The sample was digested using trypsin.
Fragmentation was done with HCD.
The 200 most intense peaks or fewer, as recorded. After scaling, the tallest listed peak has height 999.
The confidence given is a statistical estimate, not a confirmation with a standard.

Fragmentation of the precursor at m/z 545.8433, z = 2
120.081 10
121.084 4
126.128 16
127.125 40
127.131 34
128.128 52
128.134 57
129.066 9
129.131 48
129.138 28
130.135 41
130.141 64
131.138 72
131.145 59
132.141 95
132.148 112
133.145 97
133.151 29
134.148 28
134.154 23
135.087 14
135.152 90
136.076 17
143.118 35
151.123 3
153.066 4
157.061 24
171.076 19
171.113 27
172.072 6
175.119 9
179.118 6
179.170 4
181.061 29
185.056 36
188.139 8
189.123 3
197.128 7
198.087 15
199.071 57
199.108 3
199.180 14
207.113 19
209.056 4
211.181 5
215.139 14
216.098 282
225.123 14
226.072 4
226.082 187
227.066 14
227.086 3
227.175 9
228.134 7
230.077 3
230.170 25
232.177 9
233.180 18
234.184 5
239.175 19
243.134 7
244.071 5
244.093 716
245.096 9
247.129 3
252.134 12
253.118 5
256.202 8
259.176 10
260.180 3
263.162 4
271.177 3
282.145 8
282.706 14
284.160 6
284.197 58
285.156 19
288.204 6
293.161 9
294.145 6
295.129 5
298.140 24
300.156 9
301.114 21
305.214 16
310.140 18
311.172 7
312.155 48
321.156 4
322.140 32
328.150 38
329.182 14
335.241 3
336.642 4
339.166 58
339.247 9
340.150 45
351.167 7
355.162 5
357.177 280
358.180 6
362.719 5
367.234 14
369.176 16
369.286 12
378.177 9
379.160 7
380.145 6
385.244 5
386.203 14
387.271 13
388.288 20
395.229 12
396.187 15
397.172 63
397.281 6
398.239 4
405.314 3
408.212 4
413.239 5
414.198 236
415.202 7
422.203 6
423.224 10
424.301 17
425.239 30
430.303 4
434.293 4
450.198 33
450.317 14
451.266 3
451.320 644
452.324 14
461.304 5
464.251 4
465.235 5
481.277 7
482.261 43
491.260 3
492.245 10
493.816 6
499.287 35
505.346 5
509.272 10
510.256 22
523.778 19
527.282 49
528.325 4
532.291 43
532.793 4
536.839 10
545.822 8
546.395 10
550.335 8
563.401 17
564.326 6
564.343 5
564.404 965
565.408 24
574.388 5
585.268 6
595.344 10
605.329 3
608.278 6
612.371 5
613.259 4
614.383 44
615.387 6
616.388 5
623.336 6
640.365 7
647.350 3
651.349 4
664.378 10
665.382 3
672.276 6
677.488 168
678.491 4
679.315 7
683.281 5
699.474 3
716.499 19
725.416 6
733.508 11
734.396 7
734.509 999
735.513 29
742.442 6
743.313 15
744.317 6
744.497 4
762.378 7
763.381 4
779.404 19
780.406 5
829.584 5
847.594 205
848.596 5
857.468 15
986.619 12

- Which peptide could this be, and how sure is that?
  NEIGILK(+304.21) - firm, 98%

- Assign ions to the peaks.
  [(126.128, "reporter"), (127.125, "reporter"), (127.131, "reporter"), (128.128, "reporter"), (128.134, "reporter"), (129.131, "reporter"), (129.138, "reporter"), (130.135, "reporter"), (130.141, "reporter"), (131.138, "reporter"), (131.145, "reporter"), (132.141, "reporter"), (132.148, "reporter"), (133.145, "reporter"), (133.151, "reporter"), (134.148, "reporter"), (134.154, "reporter"), (135.152, "reporter"), (143.118, "internal-IG-CO"), (171.113, "internal-IG"), (199.180, "internal-IL-CO"), (215.139, "internal-EI-CO"), (216.098, "a2"), (225.123, "internal-EI-H2O"), (226.082, "b2-H2O"), (227.066, "b2-NH3"), (227.086, "b2-H2O 13C"), (227.175, "internal-IL"), (243.134, "internal-EI"), (244.093, "b2"), (245.096, "b2 13C"), (282.145, "internal-EIG-H2O"), (284.197, "internal-IGI"), (300.156, "internal-EIG"), (305.214, "intact tag"), (329.182, "a3"), (339.166, "b3-H2O"), (340.150, "b3-NH3"), (357.177, "b3"), (358.180, "b3 13C"), (386.203, "a4"), (396.187, "b4-H2O"), (397.172, "b4-NH3"), (397.281, "internal-IGIL"), (413.239, "internal-EIGI"), (414.198, "b4"), (415.202, "b4 13C"), (424.301, "y5 2+"), (434.293, "y1-NH3"), (451.320, "y1"), (452.324, "y1 13C"), (499.287, "a5"), (509.272, "b5-H2O"), (510.256, "b5-NH3"), (527.282, "b5"), (536.839, "prec-H2O 2+"), (546.395, "y2-H2O"), (564.404, "y2"), (565.408, "y2 13C"), (612.371, "a6"), (623.336, "b6-NH3"), (640.365, "b6"), (677.488, "y3"), (678.491, "y3 13C"), (716.499, "y4-H2O"), (734.509, "y4"), (735.513, "y4 13C"), (847.594, "y5"), (848.596, "y5 13C")]